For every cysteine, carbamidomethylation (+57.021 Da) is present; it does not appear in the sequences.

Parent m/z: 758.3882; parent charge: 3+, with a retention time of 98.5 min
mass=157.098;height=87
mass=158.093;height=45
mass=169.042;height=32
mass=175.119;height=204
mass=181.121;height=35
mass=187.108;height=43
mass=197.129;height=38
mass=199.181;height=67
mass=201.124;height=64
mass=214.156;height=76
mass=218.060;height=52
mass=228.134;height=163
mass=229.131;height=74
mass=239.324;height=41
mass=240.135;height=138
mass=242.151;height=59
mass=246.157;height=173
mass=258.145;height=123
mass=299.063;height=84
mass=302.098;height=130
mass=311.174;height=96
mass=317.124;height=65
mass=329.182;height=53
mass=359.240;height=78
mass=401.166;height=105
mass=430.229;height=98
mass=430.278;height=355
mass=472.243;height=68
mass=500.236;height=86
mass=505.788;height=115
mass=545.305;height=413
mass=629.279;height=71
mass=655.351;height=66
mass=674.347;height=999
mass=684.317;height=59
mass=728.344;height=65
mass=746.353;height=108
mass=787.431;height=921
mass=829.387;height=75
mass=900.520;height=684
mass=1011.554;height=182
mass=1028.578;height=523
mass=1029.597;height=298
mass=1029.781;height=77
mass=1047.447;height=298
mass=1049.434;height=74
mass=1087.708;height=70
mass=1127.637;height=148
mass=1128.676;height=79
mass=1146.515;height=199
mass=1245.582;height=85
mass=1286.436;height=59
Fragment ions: 157.098 is b2, 158.093 is y1-NH3, 175.119 is y1, 201.124 is internal VT, 214.156 is internal QL-CO, 218.060 is internal GC, 228.134 is internal VQ, 229.131 is y2-NH3, 240.135 is b3-H2O, 242.151 is internal QL, 246.157 is y2, 258.145 is b3, 302.098 is internal GED, 311.174 is b4-H2O, 329.182 is b4, 359.240 is y3, 401.166 is internal VGED, 430.229 is b5, 430.278 is y4, 505.788 is y9-H2O++, 545.305 is y5, 629.279 is b7-H2O, 674.347 is y6, 728.344 is b8-H2O, 746.353 is b8, 787.431 is y7, 900.520 is y8, 1011.554 is y9-NH3, 1028.578 is y9, 1047.447 is b11, 1127.637 is y10, 1146.515 is b12, 1245.582 is b13
First choice: GVTATGCVGEDVVQLLEDAIAR (99%)
Modifications: only the fixed ones; Molecular formula: C95H161N27O35S; Monoisotopic mass: 2272.1369 Da; Share of listed intensity explained: 83%; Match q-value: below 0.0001; Measured neutral mass: 2272.143 Da; Residues the ladder does not order: G1-V2, G6-V8, G9-D11

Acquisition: The digest was prepared with trypsin. Precursor fragmentation: HCD.